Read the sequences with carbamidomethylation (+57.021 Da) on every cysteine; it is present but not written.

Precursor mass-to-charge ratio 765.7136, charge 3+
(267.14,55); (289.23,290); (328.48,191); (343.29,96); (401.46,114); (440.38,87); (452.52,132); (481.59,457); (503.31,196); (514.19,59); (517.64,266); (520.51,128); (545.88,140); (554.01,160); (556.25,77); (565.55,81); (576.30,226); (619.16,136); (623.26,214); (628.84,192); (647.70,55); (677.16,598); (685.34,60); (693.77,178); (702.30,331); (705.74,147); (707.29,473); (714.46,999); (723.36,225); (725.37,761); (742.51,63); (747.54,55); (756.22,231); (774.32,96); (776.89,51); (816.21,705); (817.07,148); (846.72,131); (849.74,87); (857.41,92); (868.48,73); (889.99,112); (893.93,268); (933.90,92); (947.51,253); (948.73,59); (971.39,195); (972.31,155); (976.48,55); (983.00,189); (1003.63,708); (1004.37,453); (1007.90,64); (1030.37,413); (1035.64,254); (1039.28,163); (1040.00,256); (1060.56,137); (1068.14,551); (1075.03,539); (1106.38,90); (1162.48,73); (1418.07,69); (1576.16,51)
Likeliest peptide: NM(ox)VNATM(ox)AGLAELTTVEEVAAK - 90%
Chemical formula: C95H163N25O36S2; Theoretical neutral mass: 2294.1134 Da; Share of listed intensity explained: 31%; Bonds covered: 8 of 21; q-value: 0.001; Protein: Small ribosomal subunit protein uS5 (rpsE, A0A1F2PKD7); Residues: 137-158; Organism: Acetobacterium wieringae; Residues the ladder does not order: N1-L10, T15-E17, E18-V19
Peak assignments:
b14++: 725.37
y16-H2O++ or b16-H2O++: 816.21
b21++: 1075.03
b19++: 1004.37
y3+: 289.23
y5+: 517.64
b10+: 1035.64
y9+: 947.51
b11++: 554.01
y10+: 1060.56
y8+: 846.72
b17++: 889.99
b3-H2O+: 343.29
b11+: 1106.38
y15-H2O++: 742.51

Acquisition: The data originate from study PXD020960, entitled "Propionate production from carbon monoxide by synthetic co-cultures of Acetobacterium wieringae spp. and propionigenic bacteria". Species listed for the study: Acetobacterium wieringae and Anaerotignum neopropionicum DSM 3847. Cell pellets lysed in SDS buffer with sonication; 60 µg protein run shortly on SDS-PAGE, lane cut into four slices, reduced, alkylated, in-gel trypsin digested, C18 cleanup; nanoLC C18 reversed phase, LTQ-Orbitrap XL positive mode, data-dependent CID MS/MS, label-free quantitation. Sample conditions: strain: Acetobacterium wieringae strain JM + Anaerotignum neopropionicum DSM 3847; material: cell pellet; treatment: carbon monoxide with 20 mM acetate; medium: basal medium with 1 mM formate, 0.1 g/L yeast extract, 20 mM acetate, CO/N2/CO2 (50:30:20) headspace; time: day 15; extract: SDS lysate, in-gel trypsin digest; fraction: gel slice 4. Proteolysis was carried out with trypsin. The data were collected using CID fragmentation. Low-resolution MS/MS; allow 0.5 m/z on fragment masses.